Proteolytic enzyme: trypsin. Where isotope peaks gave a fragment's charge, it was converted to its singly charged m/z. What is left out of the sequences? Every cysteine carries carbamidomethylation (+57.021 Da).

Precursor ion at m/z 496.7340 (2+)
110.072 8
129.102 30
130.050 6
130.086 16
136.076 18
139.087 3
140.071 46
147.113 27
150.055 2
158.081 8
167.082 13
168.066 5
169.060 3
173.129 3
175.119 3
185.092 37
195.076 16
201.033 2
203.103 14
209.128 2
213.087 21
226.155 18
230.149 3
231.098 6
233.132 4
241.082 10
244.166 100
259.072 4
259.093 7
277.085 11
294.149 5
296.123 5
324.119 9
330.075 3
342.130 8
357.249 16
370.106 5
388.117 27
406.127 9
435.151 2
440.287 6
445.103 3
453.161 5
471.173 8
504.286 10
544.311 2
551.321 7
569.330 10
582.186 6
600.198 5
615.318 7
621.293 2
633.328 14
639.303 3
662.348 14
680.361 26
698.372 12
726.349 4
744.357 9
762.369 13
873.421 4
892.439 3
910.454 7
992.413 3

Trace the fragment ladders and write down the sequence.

Taking the precursor at m/z 496.7340 with its charge of 2+, we get a neutral mass of 991.453 Da.

y series | from C-terminus | start H2O + H+ (19.018):
y1 147.113: +128.095 = K
y2 244.166: +97.053 = P
y3 357.249: +113.083 = L/I
y4 504.286: +147.037 = M(+15.99)
y5 633.328: +129.042 = E
y6 762.369: +129.041 = E
Difference between MH+ and the last y ion: 230.09 = a gap that could be E + T, or M + V

These singly charged ions give only part of the sequence: [230.09 Da]EEM[+15.9949]LPK. Each L may be isoleucine.

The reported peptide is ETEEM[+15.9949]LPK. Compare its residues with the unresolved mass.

230.09 = ET (calculated 230.090)
The whole peptide comes to 991.453 Da, against 991.453 measured.

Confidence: 0.99
Fragment ions: 147.113 is y1 +K | 244.166 is y2 +P | 357.249 is y3 +L | 504.286 is y4 +M[+15.9949] | 633.328 is y5 +E | 762.369 is y6 +E | 231.098 is b2 +ET | 129.102 is y1-H2O | 130.086 is y1-NH3 | 226.155 is y2-H2O | 440.287 is y4-CH4SO | 569.330 is y5-CH4SO | 615.318 is y5-H2O | 698.372 is y6-CH4SO | 744.357 is y6-H2O | 213.087 is b2-H2O | 342.130 is b3-H2O | 471.173 is b4-H2O | 203.103 is a2 | 388.117 is EEM[+15.9949]-H2O internal | 406.127 is EEM[+15.9949] internal